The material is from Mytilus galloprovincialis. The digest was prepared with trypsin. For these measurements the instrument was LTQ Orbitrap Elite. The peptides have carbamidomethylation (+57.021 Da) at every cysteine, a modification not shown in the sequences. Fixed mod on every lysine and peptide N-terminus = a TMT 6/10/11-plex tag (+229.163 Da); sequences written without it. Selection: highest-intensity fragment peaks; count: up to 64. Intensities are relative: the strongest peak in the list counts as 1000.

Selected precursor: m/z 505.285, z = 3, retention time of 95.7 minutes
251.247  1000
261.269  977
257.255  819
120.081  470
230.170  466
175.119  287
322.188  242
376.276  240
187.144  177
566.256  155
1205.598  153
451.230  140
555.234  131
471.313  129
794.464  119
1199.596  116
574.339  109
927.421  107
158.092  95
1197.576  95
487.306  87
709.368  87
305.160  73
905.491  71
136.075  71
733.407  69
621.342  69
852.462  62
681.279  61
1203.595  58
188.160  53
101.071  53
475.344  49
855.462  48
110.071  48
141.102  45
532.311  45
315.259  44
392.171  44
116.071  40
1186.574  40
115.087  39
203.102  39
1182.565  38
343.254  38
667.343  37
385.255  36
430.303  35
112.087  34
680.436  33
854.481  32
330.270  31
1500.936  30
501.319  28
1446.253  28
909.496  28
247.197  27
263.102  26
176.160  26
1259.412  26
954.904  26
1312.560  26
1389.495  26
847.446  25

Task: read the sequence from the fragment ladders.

Precursor: m/z 505.285; charge: 3+; neutral mass: 1512.833 Da.

Here is the y series, read from the C-terminus and starting from water plus a proton (19.018):
y1 175.119: +156.101 = R
y2 322.188: +147.069 = F
y3 451.230: +129.042 = E
y4 566.256: +115.026 = D
y5 681.279: +115.023 = D
y7 927.421: +246.142 = a gap that may be F + V (this step gives no order)
Difference between MH+ and the last y ion: 586.42 = K(+229.16) with the terminal +229.16

That gives K<246.142>DDEFR; these steps do not settle the rest.

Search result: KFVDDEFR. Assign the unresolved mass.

246.142 = FV (calculated 246.137)
The whole peptide comes to 1512.834 Da, against 1512.833 measured.

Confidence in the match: secure, 99%
Assignments: 175.119 (y1 +R) | 322.188 (y2 +F) | 451.230 (y3 +E) | 566.256 (y4 +D) | 681.279 (y5 +D) | 927.421 (y7 +FV) | 532.311 (b5^2) | 158.092 (y1-NH3) | 305.160 (y2-NH3) | 112.087 (immonium R-NH3) | 120.081 (immonium F) | 230.170 (whole tag)